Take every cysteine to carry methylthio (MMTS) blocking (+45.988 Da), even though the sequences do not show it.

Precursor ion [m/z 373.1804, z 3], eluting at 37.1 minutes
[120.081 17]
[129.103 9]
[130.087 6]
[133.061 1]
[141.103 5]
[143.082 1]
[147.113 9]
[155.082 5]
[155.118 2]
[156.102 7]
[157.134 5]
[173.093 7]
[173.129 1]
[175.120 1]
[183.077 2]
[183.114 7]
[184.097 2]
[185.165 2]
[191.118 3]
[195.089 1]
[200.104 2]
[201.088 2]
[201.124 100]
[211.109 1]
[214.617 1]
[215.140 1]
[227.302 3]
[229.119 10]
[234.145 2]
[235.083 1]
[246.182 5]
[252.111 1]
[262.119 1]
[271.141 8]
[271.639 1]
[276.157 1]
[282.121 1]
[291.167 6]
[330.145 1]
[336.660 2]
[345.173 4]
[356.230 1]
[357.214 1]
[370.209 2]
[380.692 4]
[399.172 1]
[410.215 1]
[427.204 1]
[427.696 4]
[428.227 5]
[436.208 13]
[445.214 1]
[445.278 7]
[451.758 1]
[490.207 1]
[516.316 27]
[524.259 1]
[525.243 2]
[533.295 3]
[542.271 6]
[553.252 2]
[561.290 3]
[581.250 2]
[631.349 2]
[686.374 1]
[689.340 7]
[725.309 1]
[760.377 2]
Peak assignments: y(1) +K (147.113), y(2) +S (234.145), y(3) +G (291.167), y(4) +H (428.227), y(4)++ (214.617), y(5) +N (542.271), y(5)++ (271.639), y(6) +F (689.340), y(6)++ (345.173), y(7) +A (760.377), y(7)++ (380.692), y(8)++ +E (445.214), b(2) +DI (229.119), y(1)-H2O (129.103), y(1)-NH3 (130.087), y(4)-H2O (410.215), y(5)-H2O (524.259), y(5)-NH3 (525.243), y(6)-NH3++ (336.660), y(8)-H2O++ (436.208), b(2)-H2O (211.109), a(2) (201.124), int EA-CO (173.093), int EA-H2O (183.077), int HG (195.089), int EA (201.088), int NH (252.111), int FN (262.119), int HGS (282.121), imm(F) (120.081)
Peptide: DIEAFNHGSK - high
Mass error: -0.6 ppm
Matched intensity: 64%
Bonds covered: 8 of 9
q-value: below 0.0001
Measured neutral mass: 1116.519 Da
Order not fixed by the main ion series: D1-I2

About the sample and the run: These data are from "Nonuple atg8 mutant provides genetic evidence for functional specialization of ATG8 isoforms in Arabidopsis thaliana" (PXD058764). Source species: Arabidopsis thaliana. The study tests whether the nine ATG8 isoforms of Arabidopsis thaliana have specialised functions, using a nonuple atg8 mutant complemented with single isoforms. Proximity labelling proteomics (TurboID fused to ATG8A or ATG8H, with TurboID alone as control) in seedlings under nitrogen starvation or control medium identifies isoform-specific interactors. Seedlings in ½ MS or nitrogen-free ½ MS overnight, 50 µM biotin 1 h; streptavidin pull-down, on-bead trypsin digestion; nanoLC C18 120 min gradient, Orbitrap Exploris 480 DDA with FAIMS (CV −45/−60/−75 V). Sample conditions: strain: Col-0; material: seedlings, 7-day-old; extract: streptavidin pull-down of biotinylated proteins, on-bead trypsin digest. The proteins underwent trypsin digestion. The spectra come from Orbitrap Exploris 480, and fragmentation was by HCD.